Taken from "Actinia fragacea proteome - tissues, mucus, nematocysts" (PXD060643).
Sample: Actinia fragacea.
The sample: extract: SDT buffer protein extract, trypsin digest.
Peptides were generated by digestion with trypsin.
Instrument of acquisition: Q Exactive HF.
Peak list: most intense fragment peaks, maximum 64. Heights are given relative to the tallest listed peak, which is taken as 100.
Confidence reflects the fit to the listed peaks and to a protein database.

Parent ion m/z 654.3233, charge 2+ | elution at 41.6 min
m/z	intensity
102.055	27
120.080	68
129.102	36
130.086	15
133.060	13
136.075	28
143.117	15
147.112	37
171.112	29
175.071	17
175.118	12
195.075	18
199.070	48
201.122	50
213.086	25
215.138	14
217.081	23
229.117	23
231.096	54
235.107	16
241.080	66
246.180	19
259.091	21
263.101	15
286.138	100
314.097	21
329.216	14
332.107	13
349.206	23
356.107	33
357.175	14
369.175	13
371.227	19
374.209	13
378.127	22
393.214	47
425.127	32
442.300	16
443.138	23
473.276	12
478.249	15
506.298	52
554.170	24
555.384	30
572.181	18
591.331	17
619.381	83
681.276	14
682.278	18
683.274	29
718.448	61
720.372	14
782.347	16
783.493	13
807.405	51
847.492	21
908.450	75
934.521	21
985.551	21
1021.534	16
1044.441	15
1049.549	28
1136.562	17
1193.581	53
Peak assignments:
y1 +K: 147.112
y2 +V: 246.180
y3 +M[Oxidation]: 393.214
y4 +L: 506.298
y5 +L: 619.381
y6 +V: 718.448
y7 +E: 847.492
y8 +S: 934.521
y9 +D: 1049.549
b2 +EE: 259.091
y1-H2O: 129.102
y1-NH3: 130.086
y3-CH4SO: 329.216
y4-CH4SO: 442.300
y5-CH4SO: 555.384
y7-CH4SO: 783.493
y9-CH4SO: 985.551
b2-H2O: 241.080
b3-H2O: 356.107
b4-H2O: 443.138
b5-H2O: 572.181
b9-H2O: 1044.441
a1: 102.055
a2: 231.096
internal EDS-H2O: 314.097
internal EDS: 332.107
internal LLM[Oxidation]: 374.209
internal VLLM[Oxidation]: 473.276
First choice: EEDSEVLLM[Oxidation]VK - confident
Mods: oxidation on M9 | Precursor error: -0.4 ppm | Protein: Protein CutA homolog (LOC116297729, A0A6P8I2X6) | Precursor neutral mass: 1306.632 Da | Residues whose order the peaks leave open: none